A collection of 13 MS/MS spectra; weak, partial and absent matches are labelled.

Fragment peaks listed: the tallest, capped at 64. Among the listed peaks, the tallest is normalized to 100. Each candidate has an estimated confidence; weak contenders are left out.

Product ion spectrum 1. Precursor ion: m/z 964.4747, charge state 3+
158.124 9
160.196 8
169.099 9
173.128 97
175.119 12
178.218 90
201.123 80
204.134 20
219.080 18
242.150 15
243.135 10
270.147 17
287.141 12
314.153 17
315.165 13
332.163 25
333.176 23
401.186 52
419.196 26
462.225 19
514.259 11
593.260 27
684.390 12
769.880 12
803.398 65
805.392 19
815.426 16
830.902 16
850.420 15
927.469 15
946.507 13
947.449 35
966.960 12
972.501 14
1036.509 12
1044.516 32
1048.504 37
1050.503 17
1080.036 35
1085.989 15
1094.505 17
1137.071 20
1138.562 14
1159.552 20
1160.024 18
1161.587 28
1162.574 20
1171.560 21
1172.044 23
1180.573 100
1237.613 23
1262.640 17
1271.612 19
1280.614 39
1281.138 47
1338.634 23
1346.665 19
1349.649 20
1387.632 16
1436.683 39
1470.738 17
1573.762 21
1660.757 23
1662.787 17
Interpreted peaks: y2 333.176 | y3 462.225 | y4 593.260 | y6 803.398 | y8 947.449 | y9 1048.504 | y10 1161.587 | y11 1262.640 | y12 1349.649 | y13 1436.683 | y14 1573.762 | y15 1660.757 | y15 2+ 830.902 | y18 2+ 972.501 | y20 2+ 1044.516 | y21 2+ 1080.036 | y22 2+ 1137.071 | y23 2+ 1180.573 | y25 2+ 1280.614 | b2 201.123 | b3 332.163 | b4 419.196 | y2-H2O 315.165 | y23-H2O 2+ 1171.560 | y23-NH3 2+ 1172.044 | b3-H2O 314.153 | b4-H2O 401.186 | b22-NH3 2+ 1036.509 | b26-NH3 2+ 1271.612 | a2 173.128 | MS internal 219.080
Best candidate: SLMSISNAGSGLLSHSSTLTGSPIMEE[Carbamidomethyl]K
Posterior probability: 0.55
Runners-up: SLMSISNAGSGLLSHSSTLTGSPIMEEK[Carbamidomethyl] (0.20)
Neutral mass: 2890.402 Da

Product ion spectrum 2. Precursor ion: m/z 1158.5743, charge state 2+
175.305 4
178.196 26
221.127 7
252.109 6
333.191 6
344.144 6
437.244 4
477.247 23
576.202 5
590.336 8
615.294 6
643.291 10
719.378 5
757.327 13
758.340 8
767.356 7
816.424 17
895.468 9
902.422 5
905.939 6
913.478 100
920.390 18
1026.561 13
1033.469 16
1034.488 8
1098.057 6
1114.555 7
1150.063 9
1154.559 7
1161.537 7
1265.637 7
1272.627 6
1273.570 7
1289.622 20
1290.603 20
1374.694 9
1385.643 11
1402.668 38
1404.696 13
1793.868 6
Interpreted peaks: y2 333.191 | y4 477.247 | y5 590.336 | y6 719.378 | y7 816.424 | y8 913.478 | y9 1026.561 | b6 643.291 | b7 757.327 | b8 920.390 | b9 1033.469 | b10 1161.537 | b12 1402.668 | y8-H2O 895.468 | y11-NH3 1265.637 | b12-NH3 1385.643 | a2 221.127 | HN internal 252.109
Best candidate: TFAADHNYLQQLPPEIGSWK as its M+1 isotope
Posterior probability: 0.99
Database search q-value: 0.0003 | From protein: Erbin (ERBIN, Q96RT1) | Location: 326-345 | Neutral mass: 2315.134 Da (M+1 peak)

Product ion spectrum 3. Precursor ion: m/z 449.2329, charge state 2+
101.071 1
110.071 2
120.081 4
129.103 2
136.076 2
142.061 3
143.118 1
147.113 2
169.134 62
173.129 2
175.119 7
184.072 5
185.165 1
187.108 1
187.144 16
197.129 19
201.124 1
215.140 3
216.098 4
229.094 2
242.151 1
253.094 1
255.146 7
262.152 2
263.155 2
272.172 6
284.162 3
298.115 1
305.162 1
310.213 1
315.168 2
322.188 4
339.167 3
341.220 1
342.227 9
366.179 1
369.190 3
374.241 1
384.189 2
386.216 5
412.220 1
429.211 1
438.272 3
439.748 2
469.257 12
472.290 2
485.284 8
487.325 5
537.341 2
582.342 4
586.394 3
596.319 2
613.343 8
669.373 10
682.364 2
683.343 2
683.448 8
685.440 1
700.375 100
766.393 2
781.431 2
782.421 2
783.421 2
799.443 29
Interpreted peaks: y1 175.119 | y2 322.188 | y3 469.257 | y4 582.342 | y5 669.373 | y6 783.421 | b2 229.094 | b4 429.211 | y2-NH3 305.162 | y6-NH3 766.393 | b3-H2O 298.115 | Imm-F 120.081
Best candidate: [Carbamidomethyl]-GNSLFFR
Posterior probability: 0.40
Neutral mass: 896.451 Da

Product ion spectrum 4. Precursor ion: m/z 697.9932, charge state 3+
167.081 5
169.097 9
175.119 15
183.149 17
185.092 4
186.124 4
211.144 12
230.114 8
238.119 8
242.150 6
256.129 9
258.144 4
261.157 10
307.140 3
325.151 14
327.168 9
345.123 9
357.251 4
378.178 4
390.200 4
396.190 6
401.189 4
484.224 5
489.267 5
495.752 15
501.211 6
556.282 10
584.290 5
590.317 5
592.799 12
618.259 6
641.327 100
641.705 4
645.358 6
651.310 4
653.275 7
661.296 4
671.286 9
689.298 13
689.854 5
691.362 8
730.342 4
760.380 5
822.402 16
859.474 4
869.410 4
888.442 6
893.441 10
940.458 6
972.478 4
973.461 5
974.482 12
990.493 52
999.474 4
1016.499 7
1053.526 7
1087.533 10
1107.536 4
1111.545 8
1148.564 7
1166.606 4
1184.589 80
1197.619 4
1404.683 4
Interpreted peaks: y2 261.157 | y3 390.200 | y4 489.267 | y5 590.317 | y6 691.362 | y7 822.402 | y8 893.441 | y9 990.493 | y9 2+ 495.752 | y11 1148.564 | b6 618.259 | b7 689.298 | y9-H2O 972.478 | y9-NH3 973.461 | b3-H2O 345.123 | b7-H2O 671.286 | a7 661.296 | SAA internal 230.114 | PSA-H2O internal 238.119 | PSA internal 256.129 | PSAA internal 327.168 | PAMT internal 401.189
Best candidate: STC[Propionamide]PSAAPSASAPAMTTVENK
Posterior probability: 0.70
Neutral mass: 2090.958 Da

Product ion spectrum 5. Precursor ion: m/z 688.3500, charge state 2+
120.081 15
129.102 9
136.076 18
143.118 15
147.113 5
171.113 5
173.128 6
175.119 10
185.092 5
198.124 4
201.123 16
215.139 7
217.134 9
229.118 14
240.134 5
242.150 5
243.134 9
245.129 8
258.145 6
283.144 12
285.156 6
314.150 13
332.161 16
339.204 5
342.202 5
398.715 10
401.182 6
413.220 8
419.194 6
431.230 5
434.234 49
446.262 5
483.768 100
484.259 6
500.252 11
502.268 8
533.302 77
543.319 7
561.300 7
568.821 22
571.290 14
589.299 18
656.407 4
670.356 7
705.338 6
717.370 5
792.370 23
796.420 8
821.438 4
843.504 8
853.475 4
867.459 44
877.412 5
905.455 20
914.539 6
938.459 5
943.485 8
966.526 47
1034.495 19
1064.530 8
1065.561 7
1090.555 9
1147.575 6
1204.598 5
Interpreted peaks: y1 175.119 | y5 705.338 | y6 792.370 | y7 905.455 | y8 1034.495 | y9 1147.575 | b2 229.118 | b3 342.202 | a2 201.123
Best candidate: DLLELSC[Carbamidomethyl]NE[Methyl]LR
Posterior probability: 0.40
Neutral mass: 1374.685 Da

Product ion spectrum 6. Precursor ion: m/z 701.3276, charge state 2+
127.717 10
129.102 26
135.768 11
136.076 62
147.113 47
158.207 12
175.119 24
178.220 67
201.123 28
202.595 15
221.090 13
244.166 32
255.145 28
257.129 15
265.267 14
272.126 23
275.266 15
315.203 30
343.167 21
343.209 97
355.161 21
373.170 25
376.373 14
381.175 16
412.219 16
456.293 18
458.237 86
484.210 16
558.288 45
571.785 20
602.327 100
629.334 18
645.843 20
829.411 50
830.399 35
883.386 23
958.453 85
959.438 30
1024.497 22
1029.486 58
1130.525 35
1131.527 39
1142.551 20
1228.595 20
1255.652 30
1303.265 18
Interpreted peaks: y1 147.113 | y3 315.203 | y6 558.288 | y7 629.334 | y9 829.411 | y10 958.453 | y11 1029.486 | y12 1130.525 | b3 272.126 | b4 373.170 | y1-H2O 129.102 | y2-NH3 201.123 | y4-H2O 412.219 | b4-H2O 355.161 | b10-H2O 883.386 | y12 isotope 1131.527
Best candidate: GDVTAEEAAGAS[Formyl]PAK
Posterior probability: 0.90
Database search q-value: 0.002 | From protein: MARCKS-related protein (MARCKSL1, P49006) | Location: 11-25 | Neutral mass: 1400.641 Da

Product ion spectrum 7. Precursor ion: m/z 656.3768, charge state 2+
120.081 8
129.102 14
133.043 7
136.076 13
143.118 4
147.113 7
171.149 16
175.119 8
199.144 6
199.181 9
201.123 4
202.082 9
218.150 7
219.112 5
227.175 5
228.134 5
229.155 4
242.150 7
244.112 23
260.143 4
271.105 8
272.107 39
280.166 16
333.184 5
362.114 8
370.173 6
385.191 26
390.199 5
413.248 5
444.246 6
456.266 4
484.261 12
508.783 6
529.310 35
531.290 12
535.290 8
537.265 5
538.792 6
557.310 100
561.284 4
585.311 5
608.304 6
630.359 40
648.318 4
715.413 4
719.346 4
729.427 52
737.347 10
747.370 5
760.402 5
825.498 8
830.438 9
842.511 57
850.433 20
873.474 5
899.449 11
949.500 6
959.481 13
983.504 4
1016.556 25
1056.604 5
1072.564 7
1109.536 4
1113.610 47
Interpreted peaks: y1 175.119 | y5 529.310 | y6 630.359 | y7 729.427 | y8 842.511 | y9 1016.556 | y9 2+ 508.783 | y10 1113.610 | y10 2+ 557.310 | b2 199.144 | y8-NH3 2+ 413.248 | a2 171.149 | VT internal 201.123 | PC[Propionamide]-CO internal 244.112 | PC[Propionamide] internal 272.107 | PC[Propionamide]L internal 385.191 | VPC[Propionamide]L internal 484.261 | PC[Propionamide]LVT internal 585.311
Best candidate: VVPC[Propionamide]LVTPVTGR
Posterior probability: 0.90
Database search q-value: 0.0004 | From protein: Filamin-B (FLNB, O75369) | Location: 988-999 | Neutral mass: 1310.739 Da

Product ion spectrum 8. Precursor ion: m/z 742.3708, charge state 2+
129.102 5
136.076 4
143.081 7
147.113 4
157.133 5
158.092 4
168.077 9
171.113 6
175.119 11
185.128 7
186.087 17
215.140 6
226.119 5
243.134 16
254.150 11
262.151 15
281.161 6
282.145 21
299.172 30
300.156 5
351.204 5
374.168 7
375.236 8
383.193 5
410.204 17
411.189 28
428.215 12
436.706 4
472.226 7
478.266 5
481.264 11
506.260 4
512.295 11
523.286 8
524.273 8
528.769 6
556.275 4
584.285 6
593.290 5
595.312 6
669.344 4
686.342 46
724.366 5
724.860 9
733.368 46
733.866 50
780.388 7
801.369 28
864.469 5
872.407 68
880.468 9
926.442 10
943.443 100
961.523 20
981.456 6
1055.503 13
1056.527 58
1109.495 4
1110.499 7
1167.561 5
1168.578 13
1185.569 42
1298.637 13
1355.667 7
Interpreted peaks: y1 175.119 | y2 262.151 | y3 375.236 | y4 512.295 | y5 686.342 | y6 801.369 | y7 872.407 | y7 2+ 436.706 | y8 943.443 | y8 2+ 472.226 | y9 1056.527 | y9 2+ 528.769 | y10 1185.569 | y10 2+ 593.290 | y12 1355.667 | b2 186.087 | b3 299.172 | b4 428.215 | y10-H2O 1167.561 | y10-H2O 2+ 584.285 | b2-H2O 168.077 | b3-H2O 281.161 | b3-NH3 282.145 | b4-H2O 410.204 | b4-NH3 411.189 | b5-H2O 523.286 | b5-NH3 524.273 | b6-NH3 595.312 | b8-H2O 780.388 | a2 158.092 | p-H2O 2+ 733.368 | AA internal 143.081 | LA-CO internal 157.133 | GL internal 171.113 | LA internal 185.128 | LE-CO internal 215.140 | LE internal 243.134 | GLE internal 300.156 | p-H2O 2+ isotope 733.866
Best candidate: QGLELAADC[Propionamide]HLSR
Posterior probability: 0.90
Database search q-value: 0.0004 | From protein: Afadin (AFDN, P55196) | Location: 833-845 | Neutral mass: 1482.727 Da

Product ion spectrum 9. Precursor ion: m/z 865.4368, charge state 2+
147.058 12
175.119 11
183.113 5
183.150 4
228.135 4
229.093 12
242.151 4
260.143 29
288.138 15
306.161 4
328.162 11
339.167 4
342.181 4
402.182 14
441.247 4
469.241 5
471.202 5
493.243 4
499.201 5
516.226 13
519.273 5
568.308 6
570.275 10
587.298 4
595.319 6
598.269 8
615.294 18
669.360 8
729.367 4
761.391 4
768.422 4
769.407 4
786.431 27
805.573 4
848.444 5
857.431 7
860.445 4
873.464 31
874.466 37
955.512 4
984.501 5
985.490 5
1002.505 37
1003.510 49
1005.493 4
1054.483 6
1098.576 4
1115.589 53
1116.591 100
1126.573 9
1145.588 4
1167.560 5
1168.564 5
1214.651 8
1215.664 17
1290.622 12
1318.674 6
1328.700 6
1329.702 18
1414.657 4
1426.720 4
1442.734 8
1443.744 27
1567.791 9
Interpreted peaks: y1 175.119 | y2 306.161 | y4 519.273 | y7 786.431 | y8 873.464 | y9 1002.505 | y10 1115.589 | y11 1214.651 | y12 1328.700 | y13 1442.734 | b2 288.138 | b3 402.182 | b4 516.226 | b5 615.294 | y7-NH3 769.407 | y9-H2O 984.501 | y9-NH3 2+ 493.243 | b4-NH3 499.201 | b5-NH3 598.269 | a1 147.058 | a2 260.143 | a5 587.298 | LN internal 228.135 | NN internal 229.093 | NNV internal 328.162 | LNN internal 342.181 | LNNV internal 441.247
Best candidate: C[Propionamide]LNNVIESPGLNVMR
Posterior probability: 0.70
Neutral mass: 1728.859 Da

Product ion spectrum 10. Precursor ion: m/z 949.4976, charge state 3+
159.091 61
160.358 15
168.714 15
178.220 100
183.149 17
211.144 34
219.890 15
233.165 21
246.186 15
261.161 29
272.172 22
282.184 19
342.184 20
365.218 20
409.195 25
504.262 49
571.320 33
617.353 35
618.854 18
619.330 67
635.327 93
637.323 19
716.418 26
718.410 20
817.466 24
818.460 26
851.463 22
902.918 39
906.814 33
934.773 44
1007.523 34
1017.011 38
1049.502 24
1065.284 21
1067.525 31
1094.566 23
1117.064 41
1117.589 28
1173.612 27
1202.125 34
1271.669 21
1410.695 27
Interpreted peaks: y5 635.327 | y9 1007.523 | y10 1094.566 | b2 261.161 | b4 504.262 | b5 617.353 | b6 716.418 | b7 817.466 | a2 233.165 | PLA internal 282.184 | Imm-W 159.091
Best candidate: FLWGIVTPLATAFGTSSSSATLPLM[Oxidation]MK as its M+3 isotope
Posterior probability: 0.45
Runners-up: FLWGIVTPLATAFGTSSSSATLPLMM[Oxidation]K as its M+3 isotope (0.30); FLWGIVTPLATAFGTSSSSATLP[Oxidation]LMMK as its M+3 isotope (0.10)
From protein: Neutral amino acid transporter B(0) (SLC1A5, Q15758) | Location: 336-362 | Neutral mass: 2845.471 Da (M+3 peak)

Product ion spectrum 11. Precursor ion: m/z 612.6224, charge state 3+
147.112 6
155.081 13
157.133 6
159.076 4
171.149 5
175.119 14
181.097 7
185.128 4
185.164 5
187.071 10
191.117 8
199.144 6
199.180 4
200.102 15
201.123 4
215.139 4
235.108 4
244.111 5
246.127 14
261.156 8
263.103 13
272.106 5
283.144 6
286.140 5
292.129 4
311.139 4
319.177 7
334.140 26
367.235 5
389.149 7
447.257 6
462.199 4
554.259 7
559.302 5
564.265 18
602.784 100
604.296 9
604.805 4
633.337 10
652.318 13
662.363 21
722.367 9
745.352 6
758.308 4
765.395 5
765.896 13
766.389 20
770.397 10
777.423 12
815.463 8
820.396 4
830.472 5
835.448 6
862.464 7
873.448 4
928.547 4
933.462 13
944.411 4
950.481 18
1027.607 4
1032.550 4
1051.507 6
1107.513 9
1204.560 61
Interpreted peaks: y1 147.112 | y3 261.156 | y5 447.257 | y6 633.337 | y7 770.397 | y8 933.462 | y9 1107.513 | y9 2+ 554.259 | y10 1204.560 | y10 2+ 602.784 | y11 2+ 652.318 | y13 2+ 745.352 | b3 200.102 | b5 462.199 | DA-CO internal 159.076 | DA internal 187.071 | FD-CO internal 235.108 | PC[Propionamide]-CO internal 244.111 | FD internal 263.103 | PC[Propionamide] internal 272.106 | DAV internal 286.140 | AFD internal 334.140 | PC[Propionamide]YHW internal 758.308
Best candidate: AGAFDAVPC[Propionamide]YHWSVGGK
Posterior probability: 0.90
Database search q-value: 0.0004 | From protein: Monofunctional C1-tetrahydrofolate synthase, mitochondrial (MTHFD1L, Q6UB35) | Location: 820-836 | Neutral mass: 1834.845 Da

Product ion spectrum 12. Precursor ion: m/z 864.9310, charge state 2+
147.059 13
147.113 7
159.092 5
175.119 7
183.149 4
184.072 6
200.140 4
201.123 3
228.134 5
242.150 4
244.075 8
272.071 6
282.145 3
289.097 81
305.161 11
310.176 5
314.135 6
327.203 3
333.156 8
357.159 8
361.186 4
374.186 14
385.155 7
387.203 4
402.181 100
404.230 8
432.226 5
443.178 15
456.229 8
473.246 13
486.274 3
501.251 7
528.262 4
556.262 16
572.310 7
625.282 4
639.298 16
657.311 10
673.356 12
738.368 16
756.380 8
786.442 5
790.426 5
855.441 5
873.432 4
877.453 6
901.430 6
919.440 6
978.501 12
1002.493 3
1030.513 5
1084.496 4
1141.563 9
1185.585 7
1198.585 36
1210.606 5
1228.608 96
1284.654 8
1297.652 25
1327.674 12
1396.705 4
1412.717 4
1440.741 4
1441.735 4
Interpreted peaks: y1 147.113 | y2 310.176 | y3 473.246 | y4 572.310 | y5 673.356 | y6 786.442 | y8 1030.513 | y10 1228.608 | y11 1327.674 | y12 1440.741 | b2 289.097 | b3 402.181 | b4 501.251 | y10-H2O 1210.606 | b2-NH3 272.071 | b3-NH3 385.155 | a1 147.059 | a3 374.186 | NL-CO internal 200.140 | TV internal 201.123 | NL internal 228.134 | PTD internal 314.135 | NLV internal 327.203 | PTDE internal 443.178 | PTDEI internal 556.262 | PTDEIT internal 657.311 | y12 isotope 1441.735
Best candidate: C[Propionamide]NLVPTDEITVYYK
Posterior probability: 0.75
Neutral mass: 1727.847 Da

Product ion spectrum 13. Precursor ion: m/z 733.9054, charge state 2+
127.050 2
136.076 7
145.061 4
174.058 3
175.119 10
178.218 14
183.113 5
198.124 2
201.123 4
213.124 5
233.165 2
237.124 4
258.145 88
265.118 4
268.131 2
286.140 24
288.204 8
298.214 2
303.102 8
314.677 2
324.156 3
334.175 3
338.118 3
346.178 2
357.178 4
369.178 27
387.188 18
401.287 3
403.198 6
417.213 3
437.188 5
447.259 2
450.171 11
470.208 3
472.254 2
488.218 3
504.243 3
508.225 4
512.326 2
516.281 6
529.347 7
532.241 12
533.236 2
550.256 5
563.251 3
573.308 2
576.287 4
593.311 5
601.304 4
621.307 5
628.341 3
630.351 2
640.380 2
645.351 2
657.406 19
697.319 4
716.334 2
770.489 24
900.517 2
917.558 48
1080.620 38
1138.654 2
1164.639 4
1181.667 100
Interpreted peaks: y1 175.119 | y2 288.204 | y3 401.287 | y4 529.347 | y5 657.406 | y6 770.489 | y7 917.558 | y8 1080.620 | y9 1181.667 | b2 286.140 | b3 387.188 | b4 550.256 | b5 697.319 | y5-NH3 640.380 | y9-NH3 1164.639 | b2-H2O 268.131 | b3-H2O 369.178 | b4-H2O 532.241 | a1 145.061 | a2 258.145 | TY-CO internal 237.124 | TY internal 265.118 | Imm-Y 136.076
Best candidate: D[Carbamidomethyl]ITYFIQQLLR
Posterior probability: 0.40
Runners-up: [Carbamidomethyl]-DITYFIQQLLR (0.30)
Neutral mass: 1465.796 Da

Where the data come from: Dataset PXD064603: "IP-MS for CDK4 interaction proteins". In terms of species, the sample is from Homo sapiens. Flag immunoprecipitation-mass spectrometry was used to find proteins that interact with CDK4, seeking deubiquitinases that control CDK4 stability. HEK-293T cells were transfected with Flag-tagged CDK4 or an empty Flag vector and the anti-Flag pull-downs were compared. The sample: strain: HEK-293T; material: cells; genotype: Flag empty vector; treatment: anti-Flag immunoprecipitation; time: 48 h after transfection; extract: Flag M2-agarose pull-down, SDS-PAGE. Enzyme: trypsin. Instrument used: Orbitrap Fusion Lumos. Fragmentation used: HCD.